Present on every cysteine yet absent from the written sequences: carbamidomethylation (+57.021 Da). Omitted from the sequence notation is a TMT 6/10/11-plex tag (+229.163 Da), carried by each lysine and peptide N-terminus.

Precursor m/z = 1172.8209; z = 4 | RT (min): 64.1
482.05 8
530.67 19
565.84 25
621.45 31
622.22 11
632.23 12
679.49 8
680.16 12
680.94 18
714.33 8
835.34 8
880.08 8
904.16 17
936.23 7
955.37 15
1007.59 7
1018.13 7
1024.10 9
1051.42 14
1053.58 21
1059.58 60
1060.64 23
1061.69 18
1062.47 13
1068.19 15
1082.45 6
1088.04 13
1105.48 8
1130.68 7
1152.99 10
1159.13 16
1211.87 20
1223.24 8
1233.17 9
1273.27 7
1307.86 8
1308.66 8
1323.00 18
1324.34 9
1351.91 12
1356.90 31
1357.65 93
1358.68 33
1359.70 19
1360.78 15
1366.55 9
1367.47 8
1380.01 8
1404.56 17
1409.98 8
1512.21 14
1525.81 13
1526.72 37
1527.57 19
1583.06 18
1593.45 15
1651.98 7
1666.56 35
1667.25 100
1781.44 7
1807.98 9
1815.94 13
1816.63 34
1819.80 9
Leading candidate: AFDEDEDDPYVPMRPGVATPLVSSSDYM[Oxidation]PMAPQNVSASK
Confidence in the match: likely
Runners-up: AFDEDEDDPYVPMRPGVATPLVSSSDYMPM[Oxidation]APQNVSASK (unlikely)
Source protein: Insulin receptor substrate 4 (IRS4, O14654)
Location: 691-729
Protein's organism: Homo sapiens
Matched peaks for the first candidate: {"b23-H2O++ or b23-NH3++": 1357.65, "y8": 1059.58, "y4": 621.45, "y9++": 565.84, "y8 isotope": 1060.64, "b22++": 1323.00, "b19-H2O++": 1159.13, "b14++": 955.37, "b7": 1051.42, "b11": 1525.81, "y11++": 680.16, "b9++": 632.23, "y32++": 1819.80, "b23++": 1366.55, "b24++": 1409.98, "y7++": 482.05, "y9": 1130.68, "y13-NH3": 1651.98, "b21++": 1273.27}

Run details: In terms of species, the sample is from Homo sapiens. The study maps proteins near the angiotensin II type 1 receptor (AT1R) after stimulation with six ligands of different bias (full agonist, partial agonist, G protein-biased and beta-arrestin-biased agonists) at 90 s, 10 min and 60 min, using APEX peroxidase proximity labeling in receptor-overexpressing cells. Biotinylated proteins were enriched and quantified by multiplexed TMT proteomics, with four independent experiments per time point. Conditions of this sample: material: cells (streptavidin-enriched proximity-labeled proteins); genotype: doxycycline-inducible AT1R-APEX overexpression; extract: biotin-streptavidin enrichment; method: TMT multiplexed labeling, Orbitrap. Proteolytic enzyme: trypsin. Method used for fragmentation: CID. Fragment m/z values are accurate only to about 0.5.